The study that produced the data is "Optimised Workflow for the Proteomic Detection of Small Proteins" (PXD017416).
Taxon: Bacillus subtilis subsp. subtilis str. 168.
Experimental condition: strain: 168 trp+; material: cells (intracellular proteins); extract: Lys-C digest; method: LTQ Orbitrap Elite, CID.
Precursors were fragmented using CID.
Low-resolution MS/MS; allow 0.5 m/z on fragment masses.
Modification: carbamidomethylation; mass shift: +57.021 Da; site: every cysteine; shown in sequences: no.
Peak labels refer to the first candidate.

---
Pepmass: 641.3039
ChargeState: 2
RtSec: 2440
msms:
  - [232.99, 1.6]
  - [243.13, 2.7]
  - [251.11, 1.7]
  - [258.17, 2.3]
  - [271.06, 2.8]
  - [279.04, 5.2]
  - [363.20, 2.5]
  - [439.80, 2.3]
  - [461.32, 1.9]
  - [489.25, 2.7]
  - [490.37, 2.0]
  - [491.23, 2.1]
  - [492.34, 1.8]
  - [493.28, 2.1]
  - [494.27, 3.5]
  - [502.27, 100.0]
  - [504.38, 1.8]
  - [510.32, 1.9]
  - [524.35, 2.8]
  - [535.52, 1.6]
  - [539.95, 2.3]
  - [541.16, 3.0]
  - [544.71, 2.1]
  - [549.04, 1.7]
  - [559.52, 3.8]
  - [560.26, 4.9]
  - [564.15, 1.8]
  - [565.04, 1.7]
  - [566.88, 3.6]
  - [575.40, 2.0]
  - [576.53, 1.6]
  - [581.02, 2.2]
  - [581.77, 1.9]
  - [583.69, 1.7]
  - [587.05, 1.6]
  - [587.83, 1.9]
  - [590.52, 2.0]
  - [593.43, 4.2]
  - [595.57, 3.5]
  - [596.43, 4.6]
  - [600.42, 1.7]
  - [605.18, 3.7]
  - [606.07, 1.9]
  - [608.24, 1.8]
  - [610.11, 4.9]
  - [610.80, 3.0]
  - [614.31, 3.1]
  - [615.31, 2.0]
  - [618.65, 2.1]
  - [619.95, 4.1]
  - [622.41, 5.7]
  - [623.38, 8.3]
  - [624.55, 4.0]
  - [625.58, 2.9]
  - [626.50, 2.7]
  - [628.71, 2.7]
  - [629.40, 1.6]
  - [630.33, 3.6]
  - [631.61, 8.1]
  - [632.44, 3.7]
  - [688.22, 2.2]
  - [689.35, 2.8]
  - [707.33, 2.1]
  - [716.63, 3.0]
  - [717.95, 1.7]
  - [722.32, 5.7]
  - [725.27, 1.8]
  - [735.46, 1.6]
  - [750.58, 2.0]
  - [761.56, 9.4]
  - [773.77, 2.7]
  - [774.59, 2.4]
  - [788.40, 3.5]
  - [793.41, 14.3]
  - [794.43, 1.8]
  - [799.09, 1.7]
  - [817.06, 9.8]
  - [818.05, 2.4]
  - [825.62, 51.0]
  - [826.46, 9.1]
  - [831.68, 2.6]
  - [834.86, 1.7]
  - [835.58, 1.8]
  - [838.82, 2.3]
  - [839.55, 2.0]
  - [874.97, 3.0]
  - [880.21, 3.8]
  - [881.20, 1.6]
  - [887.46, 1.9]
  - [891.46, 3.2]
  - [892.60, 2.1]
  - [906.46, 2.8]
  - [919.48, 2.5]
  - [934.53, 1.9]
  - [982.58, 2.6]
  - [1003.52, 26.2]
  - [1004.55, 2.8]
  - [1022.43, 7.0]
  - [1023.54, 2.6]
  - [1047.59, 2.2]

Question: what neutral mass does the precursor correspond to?
Take the m/z, subtract 1.00728, multiply what remains by 2, and you get 1280.593 Da.

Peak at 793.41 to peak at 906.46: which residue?
The gap equals 113.05 and corresponds to leucine or isoleucine (L/I), which has a residue mass of 113.08.

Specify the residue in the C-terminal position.
That is lysine (K).

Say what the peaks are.
  363.20 y3
  494.27 y4
  722.32 y6
  793.41 y7
  906.46 y8
  1003.52 y9
  502.27 y9^2
  279.04 b2
  489.25 b4
  560.26 b5
  689.35 b6
  788.40 b7
  919.48 b8
  891.46 a8
  794.43 y7 13C
  1004.55 y9 13C

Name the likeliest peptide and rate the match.
YDPIAEVMTDK
Est. probability: 0.99

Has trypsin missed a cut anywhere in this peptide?
There are none.

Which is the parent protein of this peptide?
Lipoamide acyltransferase component of branched-chain alpha-keto acid dehydrogenase complex (bfmBB, P37942), residues 34 to 44.

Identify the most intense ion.
The signal at m/z 502.27 is annotated y9^2: the last 9 residues (PIAEVMTDK), charge 2+.